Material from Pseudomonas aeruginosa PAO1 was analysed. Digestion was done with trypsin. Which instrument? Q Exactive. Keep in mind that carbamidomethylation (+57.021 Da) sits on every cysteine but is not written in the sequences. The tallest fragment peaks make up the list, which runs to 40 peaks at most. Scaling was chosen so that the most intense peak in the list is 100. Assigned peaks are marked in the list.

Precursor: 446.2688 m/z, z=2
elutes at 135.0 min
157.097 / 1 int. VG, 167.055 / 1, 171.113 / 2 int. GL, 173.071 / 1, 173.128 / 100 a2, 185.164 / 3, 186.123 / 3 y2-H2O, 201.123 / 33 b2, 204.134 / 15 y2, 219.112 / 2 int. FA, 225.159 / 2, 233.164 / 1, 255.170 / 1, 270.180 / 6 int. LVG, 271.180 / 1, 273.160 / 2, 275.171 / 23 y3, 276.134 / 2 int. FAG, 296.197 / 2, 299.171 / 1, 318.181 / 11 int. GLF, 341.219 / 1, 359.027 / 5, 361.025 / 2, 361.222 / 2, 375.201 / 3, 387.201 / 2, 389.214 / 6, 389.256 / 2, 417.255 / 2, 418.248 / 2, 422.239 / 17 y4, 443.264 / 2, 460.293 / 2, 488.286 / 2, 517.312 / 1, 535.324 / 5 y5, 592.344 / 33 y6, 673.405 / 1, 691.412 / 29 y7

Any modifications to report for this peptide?
No.

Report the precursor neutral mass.
890.523 Da, found by subtracting 1.00728 from the m/z and multiplying the difference by 2.

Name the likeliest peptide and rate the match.
SLVGLFAGK
Estimated probability: 99%

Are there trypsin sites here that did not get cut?
No missed sites.

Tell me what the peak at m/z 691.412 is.
What appears at m/z 691.412 is y7, namely the last 7 residues (VGLFAGK), charge 1+.

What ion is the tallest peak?
For m/z 173.128, the assignment is a2: the first 2 residues (SL), charge 1+, minus CO.

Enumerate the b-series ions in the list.
b2.